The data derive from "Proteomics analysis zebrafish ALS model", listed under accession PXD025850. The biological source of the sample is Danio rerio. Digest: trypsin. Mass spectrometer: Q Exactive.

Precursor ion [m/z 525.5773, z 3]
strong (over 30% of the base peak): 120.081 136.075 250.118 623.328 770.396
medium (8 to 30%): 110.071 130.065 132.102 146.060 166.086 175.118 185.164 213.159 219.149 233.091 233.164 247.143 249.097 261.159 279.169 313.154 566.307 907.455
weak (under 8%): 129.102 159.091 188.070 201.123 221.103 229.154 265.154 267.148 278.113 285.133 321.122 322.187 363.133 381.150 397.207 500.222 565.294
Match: NYFDQHFGPFFR
Match probability: 99%
PTMs: none; Theoretical neutral mass: 1573.7102 Da; Cleavages seen: 7 of 11; Protein match: NPC intracellular cholesterol transporter 1 isoform X1 (npc1, A0A2R8Q2J0); Measured neutral mass: 1573.710 Da; Residues whose order the peaks leave open: N1-Y2, F3-Q5, P9-F10
Interpreted peaks:
110.071  immonium H
120.081  immonium F
136.075  immonium Y
175.118  y1+
250.118  a2+
278.113  b2+
285.133  internal-HF
322.187  y2+
381.150  internal-DQH
566.307  y4+
623.328  y5+
770.396  y6+
907.455  y7+